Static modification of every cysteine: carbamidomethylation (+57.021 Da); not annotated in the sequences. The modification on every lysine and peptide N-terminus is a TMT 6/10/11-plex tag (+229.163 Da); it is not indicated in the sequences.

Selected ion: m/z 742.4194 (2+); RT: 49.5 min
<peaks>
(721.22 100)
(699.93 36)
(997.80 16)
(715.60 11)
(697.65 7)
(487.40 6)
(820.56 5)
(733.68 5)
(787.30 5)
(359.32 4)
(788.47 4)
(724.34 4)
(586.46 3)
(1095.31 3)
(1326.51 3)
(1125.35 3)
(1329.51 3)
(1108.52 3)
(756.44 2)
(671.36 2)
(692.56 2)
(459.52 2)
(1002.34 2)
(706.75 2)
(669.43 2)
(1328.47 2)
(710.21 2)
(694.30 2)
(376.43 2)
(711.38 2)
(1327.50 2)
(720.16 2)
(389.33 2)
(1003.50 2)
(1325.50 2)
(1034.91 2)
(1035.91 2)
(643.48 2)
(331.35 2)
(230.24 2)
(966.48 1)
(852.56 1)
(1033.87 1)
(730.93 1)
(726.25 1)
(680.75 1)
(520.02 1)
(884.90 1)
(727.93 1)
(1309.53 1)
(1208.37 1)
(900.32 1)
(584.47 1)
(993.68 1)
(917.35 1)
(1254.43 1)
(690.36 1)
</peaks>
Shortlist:
1. EQPLPTAEITR	0.99
Molecular formula: C62[13C]4H111N16[15N]O21
Matched intensity: 15%
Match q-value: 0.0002
Neutral mass: 1482.824 Da
Residues whose order the peaks leave open: P3-L4, P5-R11
Assignments:
  997.80 y(9)
  697.65 b(4)
  487.40 b(2)
  733.68 prec-H2O^2+
  359.32 b(1)
  459.52 a(2)
  669.43 a(4)

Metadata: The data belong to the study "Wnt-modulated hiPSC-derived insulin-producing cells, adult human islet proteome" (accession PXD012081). Sample organism: Homo sapiens. Sample conditions: run type: fraction series; material: hiPSC-derived pancreatic endocrine cells and adult pancreatic islets (mixed in TMT pool); extract: basic pH reversed-phase peptide fraction. Digestion was done with trypsin. How were the spectra acquired? On Orbitrap Fusion, using CID. Fragments were measured at unit resolution, so match them within 0.5 m/z.